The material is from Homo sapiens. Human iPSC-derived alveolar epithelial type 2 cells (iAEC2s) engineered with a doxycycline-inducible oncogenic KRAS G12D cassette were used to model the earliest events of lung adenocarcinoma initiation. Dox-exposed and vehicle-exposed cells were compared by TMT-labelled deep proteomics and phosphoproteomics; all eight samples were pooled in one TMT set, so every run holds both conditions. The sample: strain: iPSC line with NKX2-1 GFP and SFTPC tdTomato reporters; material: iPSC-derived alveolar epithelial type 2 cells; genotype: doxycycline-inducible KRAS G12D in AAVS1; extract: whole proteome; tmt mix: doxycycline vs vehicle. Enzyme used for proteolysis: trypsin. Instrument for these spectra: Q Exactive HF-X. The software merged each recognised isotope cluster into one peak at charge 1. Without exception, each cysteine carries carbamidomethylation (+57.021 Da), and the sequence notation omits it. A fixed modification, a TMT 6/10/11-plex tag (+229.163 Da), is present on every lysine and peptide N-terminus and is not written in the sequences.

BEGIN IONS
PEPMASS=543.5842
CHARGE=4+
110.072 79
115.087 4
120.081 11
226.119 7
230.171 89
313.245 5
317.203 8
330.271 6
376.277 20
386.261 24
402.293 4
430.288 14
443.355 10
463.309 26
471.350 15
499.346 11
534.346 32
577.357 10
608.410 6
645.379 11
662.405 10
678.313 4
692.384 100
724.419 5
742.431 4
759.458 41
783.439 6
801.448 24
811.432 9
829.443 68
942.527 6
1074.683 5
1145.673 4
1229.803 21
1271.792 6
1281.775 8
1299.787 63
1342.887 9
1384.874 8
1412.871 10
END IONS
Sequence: SIFDHIKLPQASK
Certainty: 99%
PTMs: only the fixed ones | Elemental formula: C92[13C]12H170N21[15N]3O25 | Calculated mass: 2170.3083 Da | Matched intensity: 91% | Cleavages seen: 12 of 12 | Taxon: Homo sapiens | Observed mass: 2170.308 Da | Order not fixed by the main ion series: none
Marked peaks: b4 at 692.38, whole tag at 230.17, Imm-H at 110.07, b5 at 829.44, b7 at 1299.79, y5 at 759.46, y3 at 534.35, y2 at 463.31, a5 at 801.45, y7 at 1229.80, y1 at 376.28, int IK at 471.35, b2 at 430.29, y4-NH3 at 645.38, Imm-F at 120.08, b8 at 1412.87, y4 at 662.41, b3 at 577.36, int IK-CO at 443.36, b5-H2O at 811.43, y8 at 1342.89, b1 at 317.20, a8 at 1384.87, b7-H2O at 1281.78, int PQ at 226.12, int HIK at 608.41, b6 at 942.53, a7 at 1271.79, y5-NH3 at 742.43, a2 at 402.29